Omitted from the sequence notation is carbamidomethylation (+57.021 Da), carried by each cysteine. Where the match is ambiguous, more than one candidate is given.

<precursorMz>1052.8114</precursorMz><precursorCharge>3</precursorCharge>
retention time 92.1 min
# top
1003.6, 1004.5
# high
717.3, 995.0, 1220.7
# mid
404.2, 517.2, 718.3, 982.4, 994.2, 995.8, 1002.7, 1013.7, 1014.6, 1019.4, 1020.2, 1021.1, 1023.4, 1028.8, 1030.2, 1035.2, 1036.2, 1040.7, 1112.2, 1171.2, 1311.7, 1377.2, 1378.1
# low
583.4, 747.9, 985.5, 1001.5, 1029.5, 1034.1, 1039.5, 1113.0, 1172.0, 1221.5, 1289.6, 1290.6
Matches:
#1 S[Phospho]QAIVNQNSETELMLEGDDDAVSLLQEK [45%]
#2 SQAIVNQNS[Phospho]ETELMLEGDDDAVSLLQEK [10%]
Fragment ions under the best match: y3+ at 404.2, y4+ at 517.2, y6+ at 717.3, y6+ iso1 at 718.3, y9-NH3+ at 985.5, y9+ at 1002.7, y18++ at 1003.6, b19-H3PO4++ at 1028.8, b21++ at 1171.2, b22++ at 1220.7, b24-H2O++ at 1311.7, b25++ at 1377.2

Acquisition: This sample is of Mus musculus origin. The peptides result from digestion with trypsin. Instrument: LTQ Orbitrap Elite (fragmentation by CID). Low-resolution MS/MS; allow 0.5 m/z on fragment masses.